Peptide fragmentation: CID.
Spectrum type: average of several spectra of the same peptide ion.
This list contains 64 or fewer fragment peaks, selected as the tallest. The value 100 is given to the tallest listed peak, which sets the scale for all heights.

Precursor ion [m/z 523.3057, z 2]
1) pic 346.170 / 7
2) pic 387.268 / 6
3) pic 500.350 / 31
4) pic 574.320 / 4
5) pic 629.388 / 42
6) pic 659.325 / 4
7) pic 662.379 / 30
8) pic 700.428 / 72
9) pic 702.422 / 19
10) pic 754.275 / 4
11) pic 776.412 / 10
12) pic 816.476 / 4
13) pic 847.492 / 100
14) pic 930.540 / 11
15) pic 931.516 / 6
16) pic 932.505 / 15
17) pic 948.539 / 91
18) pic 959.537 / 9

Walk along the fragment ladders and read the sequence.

Converting the precursor at m/z 523.3057 (2+) to neutral mass gives 1044.597 Da.

The y series goes from the C-terminus, and its starting value is water plus a proton (19.018):
y 387.268: +368.250 = a stretch that the mass alone does not identify
y 500.350: +113.082 = L/I
y 629.388: +129.038 = E
y 700.428: +71.040 = A
y 847.492: +147.064 = F
y 948.539: +101.047 = T
What is left from the last y ion to MH+: 97.07 = P

The b ladder begins at 1.007 (a proton) and is read from the N-terminus:
b 346.170: +345.163 = a stretch that the mass alone does not identify
b 659.325: +313.155 = a stretch that the mass alone does not identify
Taking water and the last b ion from MH+ leaves 368.27 = a stretch that the mass alone does not identify

The steps fix PTFAEL[368.250 Da], where a mass stands for residues that they leave open. I and L are not distinguished.

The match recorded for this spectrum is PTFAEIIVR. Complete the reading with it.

Gap 368.250 -> IVR (368.254)
Total: 1044.597 Da calculated, 1044.597 Da from the precursor.

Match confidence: firm, 99%
Ion assignments: b3 at 346.170, y3 at 387.268, y4 at 500.350, y5 at 629.388, b6 at 659.325, y6 at 700.428, y7 at 847.492, y8-H2O at 930.540, y8-NH3 at 931.516, y8 at 948.539